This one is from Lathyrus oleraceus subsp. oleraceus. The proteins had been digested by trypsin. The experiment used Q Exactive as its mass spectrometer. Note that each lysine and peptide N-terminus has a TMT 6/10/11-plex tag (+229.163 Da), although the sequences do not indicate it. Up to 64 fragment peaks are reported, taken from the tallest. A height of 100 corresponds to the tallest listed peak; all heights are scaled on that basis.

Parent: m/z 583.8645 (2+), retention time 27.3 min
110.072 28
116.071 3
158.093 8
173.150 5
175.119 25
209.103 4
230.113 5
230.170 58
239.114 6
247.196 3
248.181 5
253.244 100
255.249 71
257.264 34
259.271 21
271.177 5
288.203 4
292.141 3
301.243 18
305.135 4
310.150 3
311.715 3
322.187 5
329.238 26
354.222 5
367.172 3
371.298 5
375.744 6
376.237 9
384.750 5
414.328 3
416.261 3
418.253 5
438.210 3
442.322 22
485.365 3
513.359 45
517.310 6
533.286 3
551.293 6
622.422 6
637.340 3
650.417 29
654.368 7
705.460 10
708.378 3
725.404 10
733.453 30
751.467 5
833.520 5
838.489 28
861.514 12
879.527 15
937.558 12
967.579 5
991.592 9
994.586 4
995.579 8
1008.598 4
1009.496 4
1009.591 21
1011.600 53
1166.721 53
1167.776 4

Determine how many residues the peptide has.
8 residues in total.

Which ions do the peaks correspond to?
Imm-H: 110.072
y1-NH3: 158.093
y1: 175.119
intact tag: 230.170
y2-NH3: 271.177
y2: 288.203
internal-AHT-H2O: 292.141
a1: 301.243
internal-AHT: 310.150
internal-LAH: 322.187
b1: 329.238
internal-HTQ: 367.172
b5 2+: 376.237
a2: 414.328
y3: 416.261
internal-AHTQ: 438.210
b2: 442.322
a3: 485.365
b3: 513.359
y4: 517.310
a4: 622.422
y5-NH3: 637.340
b4: 650.417
y5: 654.368
y6-NH3: 708.378
y6: 725.404
b5-H2O: 733.453
b5: 751.467
y7: 838.489
b6-H2O: 861.514
b6: 879.527
parent: 1166.721

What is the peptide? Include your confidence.
#1 VLAHTQIR [almost certain]